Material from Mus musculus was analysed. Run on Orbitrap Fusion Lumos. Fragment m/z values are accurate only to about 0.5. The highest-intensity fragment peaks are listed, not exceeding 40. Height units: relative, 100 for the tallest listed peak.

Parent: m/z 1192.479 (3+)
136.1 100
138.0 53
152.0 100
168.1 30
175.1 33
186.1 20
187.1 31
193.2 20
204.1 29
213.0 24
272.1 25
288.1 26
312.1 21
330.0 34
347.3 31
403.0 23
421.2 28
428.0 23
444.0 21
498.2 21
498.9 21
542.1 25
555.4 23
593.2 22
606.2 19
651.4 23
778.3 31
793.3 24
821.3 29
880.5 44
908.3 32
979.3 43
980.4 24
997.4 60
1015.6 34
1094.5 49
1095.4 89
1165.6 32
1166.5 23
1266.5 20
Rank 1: no peptide assigned
Neutral mass: 3574.415 Da